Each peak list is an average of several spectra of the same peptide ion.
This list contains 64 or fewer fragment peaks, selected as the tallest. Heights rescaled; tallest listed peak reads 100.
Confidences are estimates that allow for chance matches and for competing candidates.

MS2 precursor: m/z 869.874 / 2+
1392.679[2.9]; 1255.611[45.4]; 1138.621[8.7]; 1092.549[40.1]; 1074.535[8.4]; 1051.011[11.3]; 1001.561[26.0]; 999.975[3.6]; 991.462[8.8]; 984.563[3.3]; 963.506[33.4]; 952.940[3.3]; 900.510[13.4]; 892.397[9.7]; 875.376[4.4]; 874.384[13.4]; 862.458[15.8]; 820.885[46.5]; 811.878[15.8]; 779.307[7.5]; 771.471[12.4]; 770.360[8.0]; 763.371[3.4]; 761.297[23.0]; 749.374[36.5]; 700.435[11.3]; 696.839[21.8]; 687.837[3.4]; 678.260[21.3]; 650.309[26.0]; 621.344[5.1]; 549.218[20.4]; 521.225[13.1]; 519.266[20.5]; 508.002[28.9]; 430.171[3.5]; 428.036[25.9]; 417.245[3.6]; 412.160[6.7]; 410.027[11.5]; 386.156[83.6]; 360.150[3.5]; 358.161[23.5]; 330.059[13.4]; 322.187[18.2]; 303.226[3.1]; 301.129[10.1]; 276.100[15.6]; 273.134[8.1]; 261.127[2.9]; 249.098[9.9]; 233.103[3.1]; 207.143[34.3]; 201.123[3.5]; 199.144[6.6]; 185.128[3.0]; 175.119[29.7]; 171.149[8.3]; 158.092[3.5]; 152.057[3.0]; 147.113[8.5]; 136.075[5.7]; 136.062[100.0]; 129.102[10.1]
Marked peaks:
mz,ion
175.119,y1 +R
322.187,y2 +F
249.098,b2 +Q(pyro)H
386.156,b3 +H
549.218,b4 +Y
678.260,b5 +E
779.307,b6 +T
892.397,b7 +I
991.462,b8 +V
158.092,y1-NH3
519.266,y5-H3PO4
650.309,y6-H3PO4
749.374,y7-H3PO4
862.458,y8-H3PO4
963.506,y9-H3PO4
1092.549,y10-H3PO4
1255.611,y11-H3PO4
1392.679,y12-H3PO4
696.839,y12-H3PO4++
761.297,b6-H2O
874.384,b7-H2O
358.161,a3
521.225,a4
820.885,p-H3PO4++
273.134,internal HY-CO
301.129,internal HY
412.160,internal HYE-H2O
430.171,internal HYE
136.075,Imm-Y
875.376,b7-H2O iso1
Proposed peptide: Q(pyro)HHYETIVMGAS(ph)FR
Assignment confidence: confident
Mods: cyclisation to pyroglutamate on Q1 and phosphorylation on S12 | Chemical formula: C74H108N21O24PS | Share of listed intensity explained: 59% | Backbone bonds with an ion: 9 of 13 | Protein match: Transaldolase A (talA, P0A867) | Species: Escherichia coli | Order taken from the database: Q1-H2, M9-S12

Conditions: Sample organism: Escherichia coli. Ion dissociation was performed by HCD.